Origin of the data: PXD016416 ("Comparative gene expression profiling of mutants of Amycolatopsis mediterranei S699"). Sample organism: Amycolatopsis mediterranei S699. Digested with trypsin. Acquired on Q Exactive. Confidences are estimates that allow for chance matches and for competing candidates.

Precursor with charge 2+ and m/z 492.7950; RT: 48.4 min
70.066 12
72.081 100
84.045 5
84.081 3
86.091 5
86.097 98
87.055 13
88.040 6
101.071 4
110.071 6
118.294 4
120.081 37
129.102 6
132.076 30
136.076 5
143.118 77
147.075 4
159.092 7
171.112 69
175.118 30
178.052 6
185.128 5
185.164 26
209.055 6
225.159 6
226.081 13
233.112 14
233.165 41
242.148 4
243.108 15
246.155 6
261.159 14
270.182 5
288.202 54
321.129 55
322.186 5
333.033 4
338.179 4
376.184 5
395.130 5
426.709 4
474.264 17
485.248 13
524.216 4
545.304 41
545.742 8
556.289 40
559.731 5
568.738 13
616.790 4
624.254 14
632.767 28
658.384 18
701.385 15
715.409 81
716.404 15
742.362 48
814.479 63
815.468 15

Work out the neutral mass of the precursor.
The expression (m/z − 1.00728) × 2 evaluates to 983.575 Da.

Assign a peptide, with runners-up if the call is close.
AVVGLAADLR
Conf.: 0.99

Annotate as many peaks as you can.
175.118: y1 +R, 288.202: y2 +L, 474.264: y4 +AD, 545.304: y5 +A, 658.384: y6 +L, 715.409: y7 +G, 814.479: y8 +V, 171.112: b2 +AV, 270.182: b3 +V, 143.118: a2, 185.128: internal LA, 242.148: internal GLA, 72.081: Imm-V, 86.097: Imm-L/I, 88.040: Imm-D

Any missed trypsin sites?
Missed cleavages: none.